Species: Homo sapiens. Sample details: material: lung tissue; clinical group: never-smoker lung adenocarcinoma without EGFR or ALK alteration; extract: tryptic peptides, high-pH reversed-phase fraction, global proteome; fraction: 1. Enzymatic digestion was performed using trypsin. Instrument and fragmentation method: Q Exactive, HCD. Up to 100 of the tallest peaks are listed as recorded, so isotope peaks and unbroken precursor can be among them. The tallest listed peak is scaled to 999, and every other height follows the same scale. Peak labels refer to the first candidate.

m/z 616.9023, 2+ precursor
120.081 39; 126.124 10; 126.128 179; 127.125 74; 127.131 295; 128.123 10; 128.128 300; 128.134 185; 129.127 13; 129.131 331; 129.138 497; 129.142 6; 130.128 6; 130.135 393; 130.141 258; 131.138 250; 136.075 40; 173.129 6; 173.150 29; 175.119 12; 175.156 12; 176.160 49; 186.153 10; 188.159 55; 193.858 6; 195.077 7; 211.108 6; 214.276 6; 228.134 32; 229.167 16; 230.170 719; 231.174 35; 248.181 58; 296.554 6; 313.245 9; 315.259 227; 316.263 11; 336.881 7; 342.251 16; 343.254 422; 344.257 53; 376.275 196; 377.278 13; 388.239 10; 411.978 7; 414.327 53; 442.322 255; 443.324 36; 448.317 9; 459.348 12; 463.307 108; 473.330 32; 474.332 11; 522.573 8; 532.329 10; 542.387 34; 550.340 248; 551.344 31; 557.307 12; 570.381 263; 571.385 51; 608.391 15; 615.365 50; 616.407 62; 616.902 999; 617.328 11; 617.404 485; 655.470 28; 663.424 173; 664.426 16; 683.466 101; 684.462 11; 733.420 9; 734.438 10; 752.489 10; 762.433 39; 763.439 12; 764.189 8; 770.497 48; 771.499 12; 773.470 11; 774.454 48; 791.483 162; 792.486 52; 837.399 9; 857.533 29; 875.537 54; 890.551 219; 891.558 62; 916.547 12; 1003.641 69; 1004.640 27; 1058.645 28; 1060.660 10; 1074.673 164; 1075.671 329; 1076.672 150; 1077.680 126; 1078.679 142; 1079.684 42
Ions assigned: 376.275: y(1) +K(tmt), 463.307: y(2) +S, 550.340: y(3) +S, 663.424: y(4) +L, 791.483: y(5) +Q, 890.551: y(6) +V, 343.254: b(1) +(tmt)-L, 442.322: b(2) +V, 570.381: b(3) +Q, 683.466: b(4) +L, 770.497: b(5) +S, 857.533: b(6) +S, 532.329: y(3)-18, 773.470: y(5)-18, 774.454: y(5)-17, 752.489: b(5)-18, 315.259: a(1), 414.327: a(2), 542.387: a(3), 655.470: a(4), 608.391: precursor-17^2, 616.902: precursor^2, 228.134: int(VQ), 230.170: intact tag, 126.124: reporter, 126.128: reporter, 127.125: reporter, 127.131: reporter, 128.123: reporter, 128.128: reporter, 128.134: reporter, 129.127: reporter, 129.131: reporter, 129.138: reporter, 129.142: reporter, 130.128: reporter, 130.135: reporter, 130.141: reporter, 131.138: reporter, 231.174: intact tag isotope, 316.263: a(1) isotope, 344.257: b(1) isotope, 377.278: y(1) isotope, 443.324: b(2) isotope, 551.344: y(3) isotope, 571.385: b(3) isotope, 617.404: precursor^2 isotope, 664.426: y(4) isotope, 771.499: b(5) isotope, 792.486: y(5) isotope, 891.558: y(6) isotope
Ranked matches:
1. (tmt)-LVQLSSK(tmt) - 99%
Modifications: a TMT 6/10/11-plex tag on the N-terminus and a TMT 6/10/11-plex tag on K7 | Elemental formula: C50[13C]8H103N11[15N]2O15 | Intensity explained: 81% | Bonds covered: 6 of 6 | Source protein: Epidermal growth factor receptor kinase substrate 8-like protein 2 (EPS8L2, Q9H6S3) | Organism: Homo sapiens | Observed mass: 1231.790 Da | Order not shown by the fragments: none